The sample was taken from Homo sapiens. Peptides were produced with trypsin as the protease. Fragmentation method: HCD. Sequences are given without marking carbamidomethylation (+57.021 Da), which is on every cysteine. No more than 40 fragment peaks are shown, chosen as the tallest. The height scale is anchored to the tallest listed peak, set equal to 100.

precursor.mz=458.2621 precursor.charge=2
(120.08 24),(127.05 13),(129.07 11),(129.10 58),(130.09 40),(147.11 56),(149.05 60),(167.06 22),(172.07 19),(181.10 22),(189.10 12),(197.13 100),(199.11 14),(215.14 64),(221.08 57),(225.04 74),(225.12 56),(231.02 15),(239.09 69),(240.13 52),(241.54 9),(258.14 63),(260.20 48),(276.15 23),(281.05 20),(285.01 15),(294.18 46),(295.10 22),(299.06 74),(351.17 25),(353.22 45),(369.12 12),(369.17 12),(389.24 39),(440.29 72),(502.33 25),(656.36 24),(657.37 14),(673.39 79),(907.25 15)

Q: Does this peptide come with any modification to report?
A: Yes, this peptide carries deamidation on Q7.

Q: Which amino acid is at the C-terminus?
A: It is lysine (K).

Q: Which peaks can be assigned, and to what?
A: y1 +K (147.11) | y2 +Q(deam) (276.15) | y3 +I (389.24) | y4 +I (502.33) | y6 +GN (673.39) | y1-H2O (129.10) | y1-NH3 (130.09) | y2-H2O (258.14) | y6-NH3 (656.36) | b2-H2O (225.12) | a2 (215.14)

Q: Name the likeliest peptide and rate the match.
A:
* ELGNIIQ(deam)K [0.99]

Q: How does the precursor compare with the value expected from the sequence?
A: The mass error is +2.6 ppm, as the calculated m/z is 458.2609.

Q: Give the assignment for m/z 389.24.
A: The ion observed at m/z 389.24 is y3. It represents the last 3 residues (IQK), charge 1+.

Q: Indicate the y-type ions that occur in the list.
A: y1, y2, y3, y4 and y6.

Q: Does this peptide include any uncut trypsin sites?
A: Missed sites: 0.